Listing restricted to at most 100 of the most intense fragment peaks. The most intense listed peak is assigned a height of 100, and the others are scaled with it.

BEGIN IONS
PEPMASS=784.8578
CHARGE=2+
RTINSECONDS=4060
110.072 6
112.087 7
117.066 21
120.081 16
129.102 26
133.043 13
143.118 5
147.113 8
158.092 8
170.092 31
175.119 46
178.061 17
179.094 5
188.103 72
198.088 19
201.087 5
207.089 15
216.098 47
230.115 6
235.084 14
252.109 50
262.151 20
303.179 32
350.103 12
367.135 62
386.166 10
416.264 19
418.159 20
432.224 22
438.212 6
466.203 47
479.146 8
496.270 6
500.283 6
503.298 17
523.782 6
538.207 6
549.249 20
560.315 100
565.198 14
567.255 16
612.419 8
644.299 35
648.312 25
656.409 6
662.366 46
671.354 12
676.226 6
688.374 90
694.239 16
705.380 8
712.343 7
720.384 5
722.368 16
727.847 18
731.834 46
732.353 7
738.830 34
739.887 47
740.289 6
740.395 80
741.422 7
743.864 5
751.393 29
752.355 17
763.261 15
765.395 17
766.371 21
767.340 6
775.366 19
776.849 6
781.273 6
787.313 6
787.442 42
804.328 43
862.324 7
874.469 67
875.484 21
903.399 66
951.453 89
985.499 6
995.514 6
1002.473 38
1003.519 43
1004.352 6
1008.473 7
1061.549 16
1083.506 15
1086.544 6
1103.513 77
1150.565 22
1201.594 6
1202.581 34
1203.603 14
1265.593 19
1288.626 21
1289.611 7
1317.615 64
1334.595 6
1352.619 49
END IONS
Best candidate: [Carbamidomethyl]-GHDVTVVC[Carbamidomethyl]PDQER - favoured, 80% or GH[Carbamidomethyl]DVTVVC[Carbamidomethyl]PDQER - outside chance, 10%
The fragments leave the site open.
Fragment assignments, assuming the first: y1 175.119, y3 432.224, y5 644.299, y6 804.328, y7 903.399, y8 1002.473, y9 1103.513, y10 1202.581, y11 1317.615, y12(2+) 727.847, b2 252.109, b3 367.135, b4 466.203, b5 567.255, b7 765.395, y1-NH3 158.092, y6-NH3 787.313, b5-H2O 549.249, b6-H2O 648.312, a4 438.212, H immonium 110.072, R-NH3 immonium 112.087, C(cam) immonium 133.043

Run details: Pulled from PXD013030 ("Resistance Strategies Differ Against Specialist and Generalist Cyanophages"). Recorded for this sample: organism: Synechococcus; treatment: cyanophage infection. The digestion used trypsin. Setup: Q Exactive, HCD.